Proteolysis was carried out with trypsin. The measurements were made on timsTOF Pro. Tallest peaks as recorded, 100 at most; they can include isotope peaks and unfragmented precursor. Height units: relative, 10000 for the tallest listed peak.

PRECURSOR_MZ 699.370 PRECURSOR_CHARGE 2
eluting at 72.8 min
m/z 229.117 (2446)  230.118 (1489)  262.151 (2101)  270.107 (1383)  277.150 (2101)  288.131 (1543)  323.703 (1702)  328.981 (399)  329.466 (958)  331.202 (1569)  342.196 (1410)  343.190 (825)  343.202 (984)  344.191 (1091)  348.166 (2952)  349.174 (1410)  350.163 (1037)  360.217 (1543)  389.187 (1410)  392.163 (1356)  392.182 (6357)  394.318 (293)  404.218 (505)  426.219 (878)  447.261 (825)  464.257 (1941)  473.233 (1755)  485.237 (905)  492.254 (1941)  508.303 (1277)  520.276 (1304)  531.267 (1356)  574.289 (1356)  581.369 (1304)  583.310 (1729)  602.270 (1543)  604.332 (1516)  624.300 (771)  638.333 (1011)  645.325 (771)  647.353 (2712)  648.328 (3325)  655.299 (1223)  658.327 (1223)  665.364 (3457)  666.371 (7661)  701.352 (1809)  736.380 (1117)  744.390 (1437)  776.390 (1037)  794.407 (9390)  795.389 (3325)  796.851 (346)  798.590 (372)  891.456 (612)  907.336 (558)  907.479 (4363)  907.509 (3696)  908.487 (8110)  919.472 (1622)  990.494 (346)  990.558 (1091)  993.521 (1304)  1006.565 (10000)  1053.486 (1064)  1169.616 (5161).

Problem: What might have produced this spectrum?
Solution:
* DIYVLEGTFVNK - firm

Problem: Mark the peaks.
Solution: 665.36 y6, 794.41 y7, 907.48 y8, 1006.57 y9, 1169.62 y10, 229.12 b2, 392.18 b3, 604.33 b5, 891.46 b8, 647.35 y6-H2O, 648.33 y6-NH3, 776.39 y7-H2O, 389.19 y7-NH3^2, 473.23 b4-H2O